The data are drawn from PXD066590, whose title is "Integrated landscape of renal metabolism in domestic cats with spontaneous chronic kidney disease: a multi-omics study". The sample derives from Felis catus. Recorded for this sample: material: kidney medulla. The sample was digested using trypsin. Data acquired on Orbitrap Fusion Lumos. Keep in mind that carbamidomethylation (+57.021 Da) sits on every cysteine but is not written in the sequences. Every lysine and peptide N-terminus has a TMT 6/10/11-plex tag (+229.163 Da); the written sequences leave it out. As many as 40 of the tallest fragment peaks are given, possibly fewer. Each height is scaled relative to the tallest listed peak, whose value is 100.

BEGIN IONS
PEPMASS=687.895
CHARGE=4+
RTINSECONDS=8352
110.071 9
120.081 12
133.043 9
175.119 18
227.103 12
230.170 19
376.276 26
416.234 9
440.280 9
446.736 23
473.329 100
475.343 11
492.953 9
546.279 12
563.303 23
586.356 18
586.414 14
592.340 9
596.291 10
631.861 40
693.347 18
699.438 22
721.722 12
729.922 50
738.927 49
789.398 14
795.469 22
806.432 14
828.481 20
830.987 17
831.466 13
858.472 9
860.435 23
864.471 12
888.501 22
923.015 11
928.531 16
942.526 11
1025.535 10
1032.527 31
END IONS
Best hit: KFLDGNELTLADCNLLPK
Assignment confidence: 0.99
Mods: only the fixed ones; Chemical formula: C115[13C]12H209N26[15N]3O35S; Theoretical neutral mass: 2747.5500 Da; Matched intensity: 49%; Backbone bonds with an ion: 9 of 17; Observed mass: 2747.551 Da; Order taken from the database: K1-E7, L8-T9, C13-N14
Assignments: 120.08 = F immonium, 133.04 = C(cam) immonium, 230.17 = tag ion, 376.28 = y_1, 473.33 = y_2, 586.41 = y_3, 631.86 = b_7++, 729.92 = b_9-H2O++, 738.93 = b_9++, 795.47 = b_10++, 830.99 = b_11++, 888.50 = b_12++, 1025.54 = b_14++
Probable co-eluting peptide: LGWLENSPELFYAHR, charge 3, m/z 687.70; its peaks: 175.12 = y_1, 546.28 = y_4, 586.36 = b_3, 693.35 = y_5, 699.44 = b_4, 806.43 = y_6, 828.48 = b_5, 942.53 = b_6, 1032.53 = y_8